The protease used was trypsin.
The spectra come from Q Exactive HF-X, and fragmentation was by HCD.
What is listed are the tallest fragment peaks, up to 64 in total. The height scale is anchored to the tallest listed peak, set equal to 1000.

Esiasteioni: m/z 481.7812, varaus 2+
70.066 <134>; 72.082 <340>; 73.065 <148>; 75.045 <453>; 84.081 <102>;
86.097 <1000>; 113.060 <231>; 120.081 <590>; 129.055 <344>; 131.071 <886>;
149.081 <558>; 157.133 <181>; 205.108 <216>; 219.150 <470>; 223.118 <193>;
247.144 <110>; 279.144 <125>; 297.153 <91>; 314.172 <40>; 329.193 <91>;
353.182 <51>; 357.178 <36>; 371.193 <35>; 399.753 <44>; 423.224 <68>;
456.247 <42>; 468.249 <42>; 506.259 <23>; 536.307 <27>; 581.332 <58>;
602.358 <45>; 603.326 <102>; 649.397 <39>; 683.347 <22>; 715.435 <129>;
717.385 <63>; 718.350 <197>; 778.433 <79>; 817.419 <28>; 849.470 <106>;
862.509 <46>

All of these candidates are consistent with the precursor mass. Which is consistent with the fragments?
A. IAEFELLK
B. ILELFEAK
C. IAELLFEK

Answer: C
Match counts for b and y ions: 4 for A, 1 for B and 6 for C.

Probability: 0.99
Peaks accounted for:
  84.081 K-NH3 immonium
  86.097 L/I immonium
  120.081 F immonium
  157.133 a(2)
  314.172 b(3)
  423.224 y(3)
  536.307 y(4)
  649.397 y(5)
  778.433 y(6)
  849.470 y(7)